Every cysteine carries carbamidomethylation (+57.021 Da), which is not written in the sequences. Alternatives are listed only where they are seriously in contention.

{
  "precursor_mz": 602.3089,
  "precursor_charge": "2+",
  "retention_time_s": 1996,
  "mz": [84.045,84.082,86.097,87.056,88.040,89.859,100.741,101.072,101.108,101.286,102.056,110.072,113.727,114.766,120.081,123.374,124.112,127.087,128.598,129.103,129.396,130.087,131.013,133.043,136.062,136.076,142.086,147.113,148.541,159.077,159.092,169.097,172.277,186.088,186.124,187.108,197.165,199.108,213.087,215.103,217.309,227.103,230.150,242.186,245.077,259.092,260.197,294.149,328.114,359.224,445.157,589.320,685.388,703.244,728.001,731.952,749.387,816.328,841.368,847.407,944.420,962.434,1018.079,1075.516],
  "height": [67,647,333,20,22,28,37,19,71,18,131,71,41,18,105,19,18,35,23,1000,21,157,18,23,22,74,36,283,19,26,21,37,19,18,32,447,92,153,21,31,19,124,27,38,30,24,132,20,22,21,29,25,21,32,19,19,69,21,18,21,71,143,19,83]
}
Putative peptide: KIDEEAEEIK [99%]
Chemical formula: C51H86N12O21
Calculated monoisotopic mass: 1202.6030 Da
Bonds covered: 6 of 9
Neutral mass: 1202.603 Da
Order not shown by the fragments: A6-E8
Explained peaks:
m/z 84.045: immonium E-H2O
m/z 84.082: immonium K-NH3
m/z 86.097: immonium L/I
m/z 88.040: immonium D
m/z 101.108: a1
m/z 102.056: immonium E
m/z 129.103: y1-H2O
m/z 130.087: y1-NH3
m/z 147.113: y1
m/z 242.186: b2
m/z 260.197: y2
m/z 445.157: int. DEEA
m/z 589.320: y5
m/z 847.407: y7
m/z 944.420: b8
m/z 962.434: y8
m/z 1075.516: y9

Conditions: Proteins were cut into peptides with trypsin. Instrument of acquisition: Q Exactive.